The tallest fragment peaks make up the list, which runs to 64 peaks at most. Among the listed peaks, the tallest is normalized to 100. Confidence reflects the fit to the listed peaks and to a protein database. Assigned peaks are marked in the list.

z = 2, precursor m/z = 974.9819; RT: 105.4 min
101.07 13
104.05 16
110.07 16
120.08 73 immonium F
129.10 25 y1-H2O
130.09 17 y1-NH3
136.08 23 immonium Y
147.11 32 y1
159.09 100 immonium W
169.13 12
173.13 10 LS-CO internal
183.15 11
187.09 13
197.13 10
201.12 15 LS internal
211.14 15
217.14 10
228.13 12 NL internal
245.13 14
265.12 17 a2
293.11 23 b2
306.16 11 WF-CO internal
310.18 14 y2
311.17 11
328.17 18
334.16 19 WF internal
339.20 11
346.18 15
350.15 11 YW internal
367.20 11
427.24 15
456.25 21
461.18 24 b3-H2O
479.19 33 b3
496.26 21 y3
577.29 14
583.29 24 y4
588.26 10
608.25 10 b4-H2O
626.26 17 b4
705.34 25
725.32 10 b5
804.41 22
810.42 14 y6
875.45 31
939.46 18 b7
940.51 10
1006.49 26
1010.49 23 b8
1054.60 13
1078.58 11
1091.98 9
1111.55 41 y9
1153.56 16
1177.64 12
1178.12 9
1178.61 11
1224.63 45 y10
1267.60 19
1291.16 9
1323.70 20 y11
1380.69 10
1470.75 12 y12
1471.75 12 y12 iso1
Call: EYWFVLTAENLSWYK
ID confidence: very high
Chemical formula: C96H129N19O25 | Calculated mass: 1947.9407 Da | Explained intensity: 60% | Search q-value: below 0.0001 | Organism: Mus musculus | Neutral mass: 1947.949 Da | Residues the ladder does not order: E1-Y2, N10-L11

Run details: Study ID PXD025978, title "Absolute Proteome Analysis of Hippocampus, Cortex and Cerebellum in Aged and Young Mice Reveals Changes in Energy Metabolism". Derived from Mus musculus. Recorded for this sample: strain: C57BL/10J; extract: SDS lysate, MED FASP LysC and trypsin digest. Digestion protease: trypsin. Recorded with HCD fragmentation (instrument: Q Exactive HF).